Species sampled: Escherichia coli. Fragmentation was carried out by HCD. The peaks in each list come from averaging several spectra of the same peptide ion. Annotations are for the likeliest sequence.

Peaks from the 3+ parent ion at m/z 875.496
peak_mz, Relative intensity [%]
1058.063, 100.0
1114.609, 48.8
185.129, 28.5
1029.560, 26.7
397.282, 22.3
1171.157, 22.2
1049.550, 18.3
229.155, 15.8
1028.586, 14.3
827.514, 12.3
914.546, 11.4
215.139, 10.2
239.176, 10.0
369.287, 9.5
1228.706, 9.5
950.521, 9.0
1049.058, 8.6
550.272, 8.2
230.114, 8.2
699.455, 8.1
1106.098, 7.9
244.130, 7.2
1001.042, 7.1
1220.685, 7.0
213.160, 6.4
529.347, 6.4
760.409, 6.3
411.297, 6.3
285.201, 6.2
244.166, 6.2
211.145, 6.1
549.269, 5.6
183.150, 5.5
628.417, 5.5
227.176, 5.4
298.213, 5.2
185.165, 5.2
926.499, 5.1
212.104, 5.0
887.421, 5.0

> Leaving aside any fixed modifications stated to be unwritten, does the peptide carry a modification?
No, none to report.

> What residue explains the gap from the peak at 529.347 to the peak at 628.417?
The residue mass of valine (V) is 99.068, which matches the gap of 99.070.

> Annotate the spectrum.
1058.06 -> y22 2+ | 1114.61 -> y23 2+ | 185.13 -> b2 | 1029.56 -> y21 2+ | 397.28 -> b4 | 1171.16 -> y24 2+ | 1049.55 -> y22-NH3 2+ | 1028.59 -> y11 | 827.51 -> y9 | 914.55 -> y10 | 369.29 -> a4 | 1228.71 -> y13 | 950.52 -> y19 2+ | 1049.06 -> y22-H2O 2+ | 699.46 -> y7 | 1106.10 -> y23-NH3 2+ | 1001.04 -> y20 2+ | 1220.69 -> y25 2+ | 213.16 -> internal VL | 529.35 -> y5 | 628.42 -> y6 | 227.18 -> internal LL | 185.17 -> internal VL-CO

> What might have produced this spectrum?
IAVLLGGTSAEREVSLNSGAAVLAGLR
How sure: 99%